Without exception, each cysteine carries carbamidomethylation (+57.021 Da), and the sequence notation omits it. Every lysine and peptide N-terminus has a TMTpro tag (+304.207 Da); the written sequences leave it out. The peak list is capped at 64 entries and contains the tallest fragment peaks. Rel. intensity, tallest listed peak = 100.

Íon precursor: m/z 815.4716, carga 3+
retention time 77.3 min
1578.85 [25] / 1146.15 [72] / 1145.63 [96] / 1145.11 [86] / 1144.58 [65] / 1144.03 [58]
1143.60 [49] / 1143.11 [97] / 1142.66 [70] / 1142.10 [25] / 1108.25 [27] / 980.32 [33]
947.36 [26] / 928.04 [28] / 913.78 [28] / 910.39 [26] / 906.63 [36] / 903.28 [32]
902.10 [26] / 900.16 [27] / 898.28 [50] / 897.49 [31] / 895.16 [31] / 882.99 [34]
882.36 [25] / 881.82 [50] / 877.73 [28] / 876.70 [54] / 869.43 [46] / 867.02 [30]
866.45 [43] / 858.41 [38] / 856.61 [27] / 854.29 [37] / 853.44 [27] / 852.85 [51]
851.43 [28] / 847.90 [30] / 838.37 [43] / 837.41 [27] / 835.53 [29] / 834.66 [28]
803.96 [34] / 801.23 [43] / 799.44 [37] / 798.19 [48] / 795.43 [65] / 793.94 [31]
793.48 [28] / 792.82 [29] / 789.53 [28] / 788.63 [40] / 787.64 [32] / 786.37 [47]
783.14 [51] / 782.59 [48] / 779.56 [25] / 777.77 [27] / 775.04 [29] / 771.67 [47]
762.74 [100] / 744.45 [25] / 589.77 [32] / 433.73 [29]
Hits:
- KEPSQGTTTFAVTSILR, 0.90
Elemental formula: C96[13C]14H184N24[15N]4O33
Mass error: -0.1 ppm
Bond coverage: 3 of 16
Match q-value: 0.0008
Observed mass: 2443.393 Da
Identified fragments: {"b2": 866.45, "y16^2": 854.29, "y8": 906.63, "b2^2": 433.73, "b10-H2O^2": 834.66, "y15": 1578.85}

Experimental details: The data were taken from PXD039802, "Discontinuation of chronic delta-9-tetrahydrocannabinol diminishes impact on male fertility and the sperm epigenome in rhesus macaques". Source organism: Macaca mulatta. Conditions of this sample: run type: fraction series; material: seminal fluid; mixed conditions: pre-THC, moderate THC, heavy THC and post-discontinuation samples plus pooled reference. The digestion used trypsin. Instrument used: Orbitrap Fusion. Expect fragment mass errors of up to 0.5 m/z.